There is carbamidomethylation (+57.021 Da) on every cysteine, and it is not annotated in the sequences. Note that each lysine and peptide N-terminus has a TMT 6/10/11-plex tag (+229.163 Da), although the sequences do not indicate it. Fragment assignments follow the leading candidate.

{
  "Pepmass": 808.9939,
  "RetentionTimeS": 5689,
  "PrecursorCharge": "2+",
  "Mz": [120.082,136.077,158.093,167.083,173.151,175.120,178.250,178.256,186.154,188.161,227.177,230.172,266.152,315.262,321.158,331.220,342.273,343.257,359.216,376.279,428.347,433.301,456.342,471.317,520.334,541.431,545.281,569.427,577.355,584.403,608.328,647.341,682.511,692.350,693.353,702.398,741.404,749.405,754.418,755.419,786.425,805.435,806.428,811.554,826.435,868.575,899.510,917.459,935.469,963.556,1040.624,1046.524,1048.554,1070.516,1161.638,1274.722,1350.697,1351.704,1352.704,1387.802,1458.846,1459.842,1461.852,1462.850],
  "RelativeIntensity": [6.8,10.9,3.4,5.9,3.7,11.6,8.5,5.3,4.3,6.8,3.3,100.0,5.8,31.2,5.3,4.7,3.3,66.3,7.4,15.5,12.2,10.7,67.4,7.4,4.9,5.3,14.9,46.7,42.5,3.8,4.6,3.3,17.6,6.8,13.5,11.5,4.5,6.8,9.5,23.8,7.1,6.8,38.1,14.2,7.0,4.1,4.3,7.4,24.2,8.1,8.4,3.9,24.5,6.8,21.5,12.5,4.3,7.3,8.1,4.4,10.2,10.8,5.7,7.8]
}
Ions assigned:
227.177: internal-II
230.172: intact tag
315.262: a1
343.257: b1
376.279: y1
428.347: a2
433.301: y2
456.342: b2
520.334: y3
541.431: a3
569.427: b3
577.355: y4
682.511: b4
749.405: y6
806.428: y7
811.554: b5
868.575: b6
917.459: y8-H2O
935.469: y8
1040.624: b8
1048.554: y9
1161.638: y10
1274.722: y11
Best candidate: LIIIEGGDGSGK (very strong)
Modifications: only the fixed ones | Elemental formula: C66[13C]8H127N15[15N]2O22 | Theoretical neutral mass: 1615.9551 Da | Precursor error: +11.2 ppm | Matched intensity: 66% | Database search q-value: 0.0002 | Protein match: Thymidylate kinase (tmk, B8FZX7) | Residues: 4-15 | Taxon: Desulfitobacterium hafniense | Neutral mass: 1615.973 Da | Residues the ladder does not order: G7-D8

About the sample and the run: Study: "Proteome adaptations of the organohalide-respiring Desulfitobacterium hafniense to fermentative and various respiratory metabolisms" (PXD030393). Origin (species): Desulfitobacterium hafniense DCB-2. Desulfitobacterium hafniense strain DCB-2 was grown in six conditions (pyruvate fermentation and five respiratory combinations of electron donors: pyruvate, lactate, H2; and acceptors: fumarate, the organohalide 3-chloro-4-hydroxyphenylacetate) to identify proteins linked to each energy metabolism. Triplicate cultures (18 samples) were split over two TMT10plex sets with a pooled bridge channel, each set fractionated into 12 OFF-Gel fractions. Conditions of this sample: strain: DCB-2; material: cells; extract: OFF-Gel peptide fraction; fraction: 01. Digestion protease: trypsin. The instrument in this experiment was Orbitrap Fusion Lumos; ions were fragmented by HCD.